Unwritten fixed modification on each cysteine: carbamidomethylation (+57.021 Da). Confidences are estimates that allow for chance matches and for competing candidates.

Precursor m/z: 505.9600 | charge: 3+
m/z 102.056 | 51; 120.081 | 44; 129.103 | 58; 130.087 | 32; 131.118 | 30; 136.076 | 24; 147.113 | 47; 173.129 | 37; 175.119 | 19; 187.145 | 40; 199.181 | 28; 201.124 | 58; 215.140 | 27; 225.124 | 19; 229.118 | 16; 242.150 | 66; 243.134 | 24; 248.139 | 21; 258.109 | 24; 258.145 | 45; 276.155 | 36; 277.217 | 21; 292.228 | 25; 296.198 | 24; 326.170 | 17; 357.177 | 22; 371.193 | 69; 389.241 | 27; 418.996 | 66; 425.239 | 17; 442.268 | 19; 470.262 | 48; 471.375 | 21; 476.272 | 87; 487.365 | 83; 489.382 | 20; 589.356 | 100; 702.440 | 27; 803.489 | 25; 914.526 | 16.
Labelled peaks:
  147.113 y1
  276.155 y2
  389.241 y3
  476.272 y4
  589.356 y5
  702.440 y6
  803.489 y7
  242.150 b2
  371.193 b3
  470.262 b4
  129.103 y1-H2O
  130.087 y1-NH3
  258.145 y2-H2O
  914.526 y8-H2O
  225.124 b2-NH3
  442.268 a4
  173.129 int. LS-CO
  187.145 int. TL-CO
  201.124 int. LS
  215.140 int. TL
  229.118 int. EV
  243.134 int. IE
  258.109 int. QE
  357.177 int. QEV
  102.056 Imm-E
Sequence: LQEVIETLLSLEK via the M+1 peak
Assignment confidence: 90%
Other candidates: nothing close
Molecular formula: C68H119N15O23
Calculated monoisotopic mass: 1513.8603 Da
Share of listed intensity explained: 69%
Cleavages seen: 10 of 12
Source protein: 26S proteasome non-ATPase regulatory subunit 12 (PSMD12, O00232)
Species: Homo sapiens

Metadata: Species: Homo sapiens. The sample: material: peripheral blood mononuclear cells; treatment: inflammatory stimulation; extract: cytoplasmic protein fraction; method: Q Exactive, shotgun LC-MS/MS. Digestion enzyme: trypsin. Method used for fragmentation: HCD.